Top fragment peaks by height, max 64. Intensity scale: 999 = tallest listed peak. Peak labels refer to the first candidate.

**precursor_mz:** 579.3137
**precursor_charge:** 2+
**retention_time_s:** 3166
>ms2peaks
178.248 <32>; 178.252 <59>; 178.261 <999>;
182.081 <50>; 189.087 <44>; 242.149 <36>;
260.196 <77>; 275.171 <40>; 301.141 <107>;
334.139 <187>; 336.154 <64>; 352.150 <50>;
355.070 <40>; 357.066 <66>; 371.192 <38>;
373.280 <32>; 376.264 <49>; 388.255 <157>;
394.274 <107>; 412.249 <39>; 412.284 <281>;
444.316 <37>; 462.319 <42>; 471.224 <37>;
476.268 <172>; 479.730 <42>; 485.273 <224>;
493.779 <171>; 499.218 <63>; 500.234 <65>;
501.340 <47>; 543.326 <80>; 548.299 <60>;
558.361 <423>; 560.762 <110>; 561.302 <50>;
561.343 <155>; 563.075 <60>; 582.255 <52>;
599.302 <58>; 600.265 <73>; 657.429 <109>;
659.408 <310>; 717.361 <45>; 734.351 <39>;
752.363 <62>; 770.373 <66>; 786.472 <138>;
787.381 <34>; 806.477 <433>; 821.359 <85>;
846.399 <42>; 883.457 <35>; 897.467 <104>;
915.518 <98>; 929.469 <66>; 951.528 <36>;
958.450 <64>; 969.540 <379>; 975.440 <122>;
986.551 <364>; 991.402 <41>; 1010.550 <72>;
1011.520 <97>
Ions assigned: y2 +QK at 275.171 | y3 +L at 388.255 | y4 +I at 501.340 | y5 +G at 558.361 | y6 +T at 659.408 | y7 +F at 806.477 | y8 +Y at 969.540 | y8++ at 485.273 | b2 +ST at 189.087 | b3 +Y at 352.150 | b4 +F at 499.218 | b5 +T at 600.265 | b7 +GI at 770.373 | b8 +L at 883.457 | b9 +Q at 1011.520 | y8-H2O at 951.528 | y8-H2O++ at 476.268 | b3-H2O at 334.139 | b5-H2O at 582.255 | b7-H2O at 752.363 | a4 at 471.224
Peptide call: STYFTGILQK (prob. 0.99)
Modified residues: none | Theoretical neutral mass: 1156.6128 Da | Intensity explained: 40% | Source protein: Reticulon-1 (RTN1, Q16799) | Position in protein: 120-129 | Stretches of unproven order: S1-T2
Probably mixed in: AVAEEVNAILK (2+, m/z 578.83): b3 at 242.149 | y2 at 260.196 | b4 at 371.192 | y3 at 373.280 | y4 at 444.316 | b5 at 500.234 | b6 at 599.302 | y6 at 657.429 | y7 at 786.472 | b9 at 897.467 | y8 at 915.518 | y9 at 986.551 | b10 at 1010.550

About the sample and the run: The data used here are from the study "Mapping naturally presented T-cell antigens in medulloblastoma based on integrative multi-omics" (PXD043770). Source species: Homo sapiens. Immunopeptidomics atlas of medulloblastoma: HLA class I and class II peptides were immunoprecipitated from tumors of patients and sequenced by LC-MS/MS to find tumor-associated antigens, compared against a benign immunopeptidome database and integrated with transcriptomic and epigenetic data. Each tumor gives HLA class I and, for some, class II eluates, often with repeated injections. Recorded for this sample: material: brain tumor tissue; clinical group: medulloblastoma; extract: HLA class I immunoprecipitation (W6/32). The workflow contained no protease digestion step. Measured on Orbitrap Fusion Lumos (CID).